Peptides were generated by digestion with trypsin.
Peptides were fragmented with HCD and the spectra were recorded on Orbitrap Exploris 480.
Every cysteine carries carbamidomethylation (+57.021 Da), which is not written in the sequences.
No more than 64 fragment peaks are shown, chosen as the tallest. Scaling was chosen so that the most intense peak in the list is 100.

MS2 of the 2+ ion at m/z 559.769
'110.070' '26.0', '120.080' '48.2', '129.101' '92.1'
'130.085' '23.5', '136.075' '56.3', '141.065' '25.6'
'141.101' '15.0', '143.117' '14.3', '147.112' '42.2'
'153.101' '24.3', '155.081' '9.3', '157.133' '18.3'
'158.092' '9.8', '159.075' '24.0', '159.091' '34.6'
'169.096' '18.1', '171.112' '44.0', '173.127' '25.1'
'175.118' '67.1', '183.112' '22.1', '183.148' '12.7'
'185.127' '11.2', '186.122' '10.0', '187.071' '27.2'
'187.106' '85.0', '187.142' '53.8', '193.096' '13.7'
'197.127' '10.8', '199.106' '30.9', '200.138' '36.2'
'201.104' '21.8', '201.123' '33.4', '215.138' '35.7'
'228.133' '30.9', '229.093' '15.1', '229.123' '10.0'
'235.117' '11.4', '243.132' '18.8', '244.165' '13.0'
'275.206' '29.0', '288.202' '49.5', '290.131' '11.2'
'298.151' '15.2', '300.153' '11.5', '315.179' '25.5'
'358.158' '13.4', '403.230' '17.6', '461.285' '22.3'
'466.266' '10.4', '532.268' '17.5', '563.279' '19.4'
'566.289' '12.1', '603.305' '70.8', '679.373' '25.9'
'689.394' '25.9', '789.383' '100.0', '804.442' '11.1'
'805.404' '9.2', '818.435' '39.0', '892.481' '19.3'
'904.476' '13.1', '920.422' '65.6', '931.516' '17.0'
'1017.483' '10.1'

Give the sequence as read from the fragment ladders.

The neutral mass calculated from the precursor m/z 559.769 and charge 2+ is 1117.523 Da.

y series | from C-terminus | start H2O + H+ (19.018):
y1 175.118: +156.100 = R
y3 403.230: +228.112 = maybe D + L/I, or E + V, or M + P; order not shown
y4 532.268: +129.038 = E
y5 603.305: +71.037 = A
y6 789.383: +186.078 = W
y7 920.422: +131.039 = M
y8 1017.483: +97.061 = P
From the end of the y ladder to the whole peptide (MH+): 101.05 = T

Sequence with mass gaps: TPMWAE<228.112>R.

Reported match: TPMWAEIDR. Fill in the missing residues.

ID accounts for the 228.112 gap (calc. 228.111).
Its calculated mass is 1117.523 Da, and the precursor gives 1117.523.

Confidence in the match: 99%
Fragment ions: 175.118 [y_1], 403.230 [y_3], 532.268 [y_4], 603.305 [y_5], 789.383 [y_6], 920.422 [y_7], 1017.483 [y_8], 199.106 [b_2], 158.092 [y_1-NH3], 171.112 [a_2], 358.158 [int EID], 159.091 [immonium W]